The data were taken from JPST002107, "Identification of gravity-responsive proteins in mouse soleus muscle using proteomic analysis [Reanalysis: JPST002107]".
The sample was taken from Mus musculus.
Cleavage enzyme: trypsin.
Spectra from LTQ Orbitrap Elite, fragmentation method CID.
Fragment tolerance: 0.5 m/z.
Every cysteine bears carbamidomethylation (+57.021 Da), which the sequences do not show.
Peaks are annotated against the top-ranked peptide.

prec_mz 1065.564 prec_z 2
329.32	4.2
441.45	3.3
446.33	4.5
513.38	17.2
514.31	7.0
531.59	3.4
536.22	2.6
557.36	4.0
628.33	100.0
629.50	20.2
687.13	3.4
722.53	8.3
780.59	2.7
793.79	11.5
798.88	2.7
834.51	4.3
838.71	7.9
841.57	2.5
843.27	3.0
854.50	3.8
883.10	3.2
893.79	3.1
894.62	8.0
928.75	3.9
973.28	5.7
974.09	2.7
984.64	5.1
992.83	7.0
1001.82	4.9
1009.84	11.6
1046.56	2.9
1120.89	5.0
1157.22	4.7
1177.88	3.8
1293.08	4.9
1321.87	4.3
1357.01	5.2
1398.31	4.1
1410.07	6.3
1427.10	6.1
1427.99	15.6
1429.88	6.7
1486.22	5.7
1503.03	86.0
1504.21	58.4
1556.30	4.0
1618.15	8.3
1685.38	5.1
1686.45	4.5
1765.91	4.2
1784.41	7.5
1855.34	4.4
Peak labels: 446.33 y4, 722.53 y6 +FE, 793.79 y7 +A, 894.62 y8 +T, 1503.03 y14, 1618.15 y15 +D, 513.38 b4, 628.33 b5 +D, 838.71 b7 +PI, 1009.84 b9 +GN, 1855.34 b17, 329.32 y3-H2O, 514.31 b4+i, 629.50 b5+i, 1504.21 y14+i
Leading candidate: LRKDDPIGNLNTAFEVAEK - secure, 99%
Modified residues: none; Molecular formula: C93H152N26O31; Protein: Alpha-actinin-3 (Actn3, O88990); Observed mass: 2129.113 Da; Stretches of unproven order: L1-D4, P6-I7, G8-N9, L10-N11, F14-E15, V16-A17, E18-K19